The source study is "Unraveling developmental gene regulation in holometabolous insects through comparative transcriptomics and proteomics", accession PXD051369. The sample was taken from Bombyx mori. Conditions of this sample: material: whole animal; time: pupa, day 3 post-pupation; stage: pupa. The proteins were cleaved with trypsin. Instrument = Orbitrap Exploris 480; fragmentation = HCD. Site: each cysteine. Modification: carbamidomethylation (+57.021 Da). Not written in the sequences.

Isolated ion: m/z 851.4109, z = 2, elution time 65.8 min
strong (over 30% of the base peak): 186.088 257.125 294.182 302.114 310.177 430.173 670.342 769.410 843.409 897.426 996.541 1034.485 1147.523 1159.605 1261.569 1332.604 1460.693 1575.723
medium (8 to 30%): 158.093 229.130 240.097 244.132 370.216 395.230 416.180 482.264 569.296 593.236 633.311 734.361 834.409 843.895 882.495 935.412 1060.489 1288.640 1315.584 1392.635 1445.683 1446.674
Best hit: NAAIANSYYTCAINR
Chance of being right: 0.90
Elemental formula: C72H112N22O24S; Error: +7.7 ppm; Share of listed intensity explained: 39%; Cleavages seen: 9 of 14; Protein match: Beta-ureidopropionase (101737692, A0A8R1WJ61); Position in protein: 275-289; Organism: Bombyx mori; Precursor neutral mass: 1700.807 Da
Fragment matches: b3 257.125, b2 186.088, y11 1332.604, y10 1261.569, y7 897.426, y9 1147.523, y8 1060.489, y6 734.361, y12 1445.683, a2 158.093, y5 633.311, a3 229.130, y11-NH3 1315.584, b3-NH3 240.097